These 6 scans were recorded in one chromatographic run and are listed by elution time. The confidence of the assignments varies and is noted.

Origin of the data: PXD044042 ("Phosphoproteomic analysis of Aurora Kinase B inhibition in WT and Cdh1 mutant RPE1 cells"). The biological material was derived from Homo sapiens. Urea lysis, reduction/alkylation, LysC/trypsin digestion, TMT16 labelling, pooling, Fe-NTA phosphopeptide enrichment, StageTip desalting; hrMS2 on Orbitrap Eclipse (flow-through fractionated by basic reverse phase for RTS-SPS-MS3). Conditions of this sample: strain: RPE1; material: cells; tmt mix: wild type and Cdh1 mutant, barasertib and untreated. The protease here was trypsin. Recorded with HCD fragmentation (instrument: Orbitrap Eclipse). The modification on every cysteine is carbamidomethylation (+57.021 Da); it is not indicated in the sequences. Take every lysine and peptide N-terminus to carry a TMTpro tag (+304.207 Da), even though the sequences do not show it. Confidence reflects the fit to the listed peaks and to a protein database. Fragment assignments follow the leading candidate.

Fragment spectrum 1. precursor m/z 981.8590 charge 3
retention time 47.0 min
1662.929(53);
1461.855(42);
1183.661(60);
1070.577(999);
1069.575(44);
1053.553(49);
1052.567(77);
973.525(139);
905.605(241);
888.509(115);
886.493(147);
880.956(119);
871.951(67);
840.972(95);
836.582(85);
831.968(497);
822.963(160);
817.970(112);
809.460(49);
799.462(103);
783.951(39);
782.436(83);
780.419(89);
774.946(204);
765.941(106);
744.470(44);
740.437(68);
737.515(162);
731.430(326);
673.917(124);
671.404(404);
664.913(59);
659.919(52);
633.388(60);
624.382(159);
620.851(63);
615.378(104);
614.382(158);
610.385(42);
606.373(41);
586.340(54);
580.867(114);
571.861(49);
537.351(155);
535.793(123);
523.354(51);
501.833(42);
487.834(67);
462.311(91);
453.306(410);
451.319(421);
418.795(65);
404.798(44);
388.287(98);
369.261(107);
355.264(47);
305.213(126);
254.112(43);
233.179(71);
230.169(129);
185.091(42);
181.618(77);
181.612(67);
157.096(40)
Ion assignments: 1070.577: y7, 831.968: b11-H3PO4++, 451.319: y1, 453.306: b3-H3PO4++, 671.404: y3, 731.430: b9-H3PO4++, 905.605: b3-H3PO4, 774.946: b10-H3PO4++, 737.515: b1, 624.382: b7-H3PO4++, 614.382: y2, 537.351: b5-H3PO4++, 886.493: y5, 973.525: y6, 305.213: whole tag, 673.917: b8-H3PO4++, 535.793: y7++, 880.956: b11++, 888.509: b12-H3PO4++, 580.867: b6-H3PO4++, 369.261: b1++, 799.462: y4, 780.419: b9++, 836.582: b2, 782.436: y4-NH3, 1052.567: y7-H2O, 871.951: b11-H2O++, 418.795: b2++, 620.851: b6-H2O++, 1183.661: y8, 586.340: b5++, 1662.929: b11-H3PO4, 1053.553: y7-NH3, 1461.855: b9-H3PO4, 185.091: PS internal, 501.833: b4-H3PO4++, 157.096: PS-CO internal
Top hit: KVS[Phospho]PASSVDSNIPSSQGYK - 0.99
PTMs: phosphorylation on S3
Precursor mass error: -0.7 ppm
Bonds covered: 12 of 18
Measured neutral mass: 2942.555 Da

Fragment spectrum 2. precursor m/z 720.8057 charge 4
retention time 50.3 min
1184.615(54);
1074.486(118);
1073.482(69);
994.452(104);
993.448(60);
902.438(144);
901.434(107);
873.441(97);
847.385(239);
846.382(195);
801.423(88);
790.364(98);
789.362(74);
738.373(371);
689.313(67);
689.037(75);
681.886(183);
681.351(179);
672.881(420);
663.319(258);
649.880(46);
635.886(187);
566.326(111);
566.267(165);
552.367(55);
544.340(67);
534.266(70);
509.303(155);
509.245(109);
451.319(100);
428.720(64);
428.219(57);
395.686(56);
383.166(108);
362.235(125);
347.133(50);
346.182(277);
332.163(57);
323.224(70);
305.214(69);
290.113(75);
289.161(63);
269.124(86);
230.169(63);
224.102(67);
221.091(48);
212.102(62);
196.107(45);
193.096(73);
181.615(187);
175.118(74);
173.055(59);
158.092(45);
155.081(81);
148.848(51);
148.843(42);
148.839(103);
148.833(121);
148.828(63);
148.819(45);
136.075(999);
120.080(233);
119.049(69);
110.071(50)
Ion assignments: 136.075: Y immonium, 738.373: b5, 346.182: y4, 663.319: y7, 847.385: y10-H3PO4 isotope, 120.080: F immonium, 846.382: y10-H3PO4, 681.351: b4, 566.267: y6, 509.303: b2, 902.438: b6 isotope, 362.235: b1, 566.326: b3, 509.245: y5, 383.166: PGGGN internal, 901.434: b6, 994.452: y11-H3PO4 isotope, 790.364: y9-H3PO4 isotope, 873.441: a6, 269.124: GGGP internal, 155.081: GP internal, 175.118: y1, 789.362: y9-H3PO4, 193.096: GY-CO internal, 305.214: whole tag, 289.161: y3, 212.102: GGP internal, 993.448: y11-H3PO4, 173.055: GD internal, 332.163: y7++, 221.091: GY internal, 158.092: y1-NH3
Top hit: GFGDGYNGYGGGPGGGNFGGS[Phospho]PGYGGGR with an M+1 precursor - 0.98
PTMs: phosphorylation on S21
Bonds covered: 12 of 27
Measured neutral mass: 2879.194 Da (M+1 peak)

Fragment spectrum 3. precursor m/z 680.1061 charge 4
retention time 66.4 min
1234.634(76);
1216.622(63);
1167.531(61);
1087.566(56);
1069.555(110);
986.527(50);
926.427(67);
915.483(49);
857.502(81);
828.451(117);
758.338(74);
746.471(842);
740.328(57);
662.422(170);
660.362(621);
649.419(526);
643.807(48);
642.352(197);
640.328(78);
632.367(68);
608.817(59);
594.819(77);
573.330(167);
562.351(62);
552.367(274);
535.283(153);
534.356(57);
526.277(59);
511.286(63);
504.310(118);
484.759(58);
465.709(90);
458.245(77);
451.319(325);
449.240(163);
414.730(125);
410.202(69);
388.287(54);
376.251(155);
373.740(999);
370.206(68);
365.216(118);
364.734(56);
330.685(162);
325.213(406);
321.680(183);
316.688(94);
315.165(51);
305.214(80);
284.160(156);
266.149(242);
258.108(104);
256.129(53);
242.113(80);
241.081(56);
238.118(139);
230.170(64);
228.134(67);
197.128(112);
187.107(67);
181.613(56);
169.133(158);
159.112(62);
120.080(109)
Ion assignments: 373.740: y4++, 746.471: y4, 660.362: b4-H3PO4, 649.419: y3, 325.213: y3++, 451.319: y1, 552.367: y2, 266.149: PVS-H2O internal, 573.330: b3-H3PO4, 169.133: PV-CO internal, 284.160: PVS internal, 376.251: b1, 238.118: SPA-H2O internal, 504.310: b2, 828.451: b6-H3PO4, 197.128: PV internal, 120.080: F immonium, 258.108: QE internal, 857.502: y5-H2O, 305.214: whole tag, 640.328: PVSVQE internal, 1234.634: b10-H3PO4, 758.338: b4, 926.427: b6, 187.107: VS internal, 228.134: VQ internal, 511.286: PVSVQ internal, 159.112: VS-CO internal, 1167.531: b9-H2O, 534.356: y2-H2O, 740.328: b4-H2O, 1087.566: b9-H3PO4, 364.734: y4-H2O++, 256.129: SPA internal, 315.165: SVQ internal, 986.527: b8-H3PO4, 915.483: b7-H3PO4
Top hit: AQS[Phospho]SPASATFPVSVQEPPTK - 0.75; or AQSS[Phospho]PASATFPVSVQEPPTK - 0.25
Measured neutral mass: 2716.395 Da

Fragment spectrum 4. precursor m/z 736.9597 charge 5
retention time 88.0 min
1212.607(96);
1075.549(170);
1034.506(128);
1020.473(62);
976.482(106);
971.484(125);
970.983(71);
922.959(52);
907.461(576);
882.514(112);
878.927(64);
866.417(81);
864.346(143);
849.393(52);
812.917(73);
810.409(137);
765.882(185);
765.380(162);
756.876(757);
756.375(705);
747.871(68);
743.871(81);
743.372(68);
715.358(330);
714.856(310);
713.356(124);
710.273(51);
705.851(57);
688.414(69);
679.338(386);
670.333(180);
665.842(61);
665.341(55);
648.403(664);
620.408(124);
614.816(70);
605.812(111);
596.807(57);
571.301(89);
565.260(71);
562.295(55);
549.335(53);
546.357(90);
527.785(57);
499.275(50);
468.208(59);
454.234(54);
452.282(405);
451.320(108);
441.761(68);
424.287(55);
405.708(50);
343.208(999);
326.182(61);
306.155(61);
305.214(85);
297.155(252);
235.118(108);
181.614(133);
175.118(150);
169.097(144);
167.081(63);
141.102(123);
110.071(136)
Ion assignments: 343.208: y3, 756.876: b12-H2O++ isotope, 756.375: b12-H2O++, 648.403: b3, 907.461: y9, 452.282: b1, 679.338: b10++, 715.358: b11++ isotope, 714.856: b11++, 297.155: PAQ internal, 765.882: b12++ isotope, 670.333: b10-H2O++, 1075.549: y11-H3PO4, 765.380: b12++, 175.118: y1, 169.097: PA internal, 810.409: y8, 110.071: H immonium, 971.484: y19-H3PO4++ isotope, 620.408: a3, 713.356: y7, 141.102: PA-CO internal, 882.514: b5, 605.812: b9-H2O++, 235.118: PH internal, 976.482: y10-H3PO4, 1212.607: y12-H3PO4, 571.301: b8++, 305.214: whole tag, 812.917: b13-H2O++, 970.983: y19-H3PO4++, 565.260: PPPSAD internal, 614.816: b9++, 441.761: b5++, 326.182: y3-NH3, 468.208: PPSAD internal, 527.785: b7++, 705.851: b11-H2O++, 562.295: b8-H2O++, 424.287: a1, 454.234: y9++, 549.335: b2, 405.708: y8++, 499.275: b6++
Top hit: FPVPHN[Deamidated]GSSEATLPAQMSTLHVS[Phospho]PPPSADPAR - 0.90
PTMs: deamidation on N6 and phosphorylation on S23
Precursor mass error: -1.2 ppm
Bonds covered: 16 of 31
Measured neutral mass: 3679.762 Da

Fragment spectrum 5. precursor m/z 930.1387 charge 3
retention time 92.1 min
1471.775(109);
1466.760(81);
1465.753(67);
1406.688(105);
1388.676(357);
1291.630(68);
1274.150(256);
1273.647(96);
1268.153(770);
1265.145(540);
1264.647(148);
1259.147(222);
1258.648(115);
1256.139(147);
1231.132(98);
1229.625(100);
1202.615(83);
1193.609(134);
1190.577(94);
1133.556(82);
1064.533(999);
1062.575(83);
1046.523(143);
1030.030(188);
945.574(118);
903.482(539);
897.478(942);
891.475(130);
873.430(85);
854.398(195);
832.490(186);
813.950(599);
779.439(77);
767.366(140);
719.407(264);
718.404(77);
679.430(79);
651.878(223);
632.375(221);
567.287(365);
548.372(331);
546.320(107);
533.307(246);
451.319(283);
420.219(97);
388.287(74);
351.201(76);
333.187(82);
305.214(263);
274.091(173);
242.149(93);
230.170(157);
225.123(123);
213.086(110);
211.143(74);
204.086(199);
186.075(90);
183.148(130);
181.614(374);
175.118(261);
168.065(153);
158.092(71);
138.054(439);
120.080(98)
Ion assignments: 1064.533: y10, 897.478: p-H3PO4+++, 813.950: b14-H3PO4++, 567.287: y5, 1388.676: y14-H3PO4, 719.407: b4, 305.214: whole tag, 175.118: y1, 533.307: b2, 651.878: b10++, 1259.147: b23-H3PO4++ isotope, 632.375: b3, 854.398: y8, 1030.030: y21-H3PO4++, 832.490: b5, 1046.523: y10-H2O, 767.366: y7, 183.148: PL-CO internal, 945.574: b6, 1258.648: b23-H3PO4++, 120.080: F immonium, 420.219: y4, 1190.577: y12-H3PO4, 873.430: y18-H3PO4++, 1062.575: b19-H3PO4++, 1133.556: y11-H3PO4, 333.187: y3, 779.439: b13++, 211.143: PL internal, 158.092: y1-NH3, 1291.630: y13-H3PO4
Top hit: PMVSLLGSGRPTGS[Phospho]PLSAEFSGTR - 0.99
PTMs: phosphorylation on S14
Precursor mass error: -0.3 ppm
Bonds covered: 14 of 23
Measured neutral mass: 2787.394 Da

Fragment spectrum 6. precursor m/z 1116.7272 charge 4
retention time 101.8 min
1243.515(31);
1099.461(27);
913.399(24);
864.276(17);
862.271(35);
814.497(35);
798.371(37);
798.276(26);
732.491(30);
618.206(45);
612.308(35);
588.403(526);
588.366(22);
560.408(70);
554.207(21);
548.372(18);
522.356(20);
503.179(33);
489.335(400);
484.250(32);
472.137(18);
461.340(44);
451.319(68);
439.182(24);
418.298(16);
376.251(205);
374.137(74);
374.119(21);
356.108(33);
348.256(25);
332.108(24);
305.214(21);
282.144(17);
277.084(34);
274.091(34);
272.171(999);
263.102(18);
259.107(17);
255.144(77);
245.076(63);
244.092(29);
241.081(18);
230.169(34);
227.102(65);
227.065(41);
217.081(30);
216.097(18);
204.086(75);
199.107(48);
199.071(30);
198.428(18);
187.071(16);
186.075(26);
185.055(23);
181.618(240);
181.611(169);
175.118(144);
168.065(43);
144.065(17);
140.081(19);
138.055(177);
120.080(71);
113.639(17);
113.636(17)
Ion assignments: 272.171: y2, 588.403: b3, 489.335: b2, 376.251: b1, 175.118: y1, 255.144: y2-NH3, 374.137: PEM[Oxidation] internal, 120.080: F immonium, 560.408: a3, 227.102: PE internal, 245.076: ED internal, 199.107: PE-CO internal, 618.206: PEM[Oxidation]ED internal, 461.340: a2, 227.065: ED-H2O internal, 798.371: y8, 612.308: y6, 814.497: b5, 277.084: EM[Oxidation] internal, 356.108: EDE-H2O internal, 503.179: PEM[Oxidation]E internal, 484.250: y4, 1243.515: y13, 199.071: SE-H2O internal, 217.081: SE internal, 244.092: NE internal, 1099.461: y11, 348.256: a1, 332.108: DSE internal, 913.399: y9, 374.119: EDE internal, 305.214: whole tag, 263.102: FD internal, 216.097: NE-CO internal, 187.071: DA internal
Top hit: ALVPEM[Oxidation]EDEDEEDDSEDAINEFDFLGSGEDGEGAPDPR with an M+3 precursor - 0.90
PTMs: oxidation on M6
Bonds covered: 12 of 37
Measured neutral mass: 4462.880 Da (M+3 peak)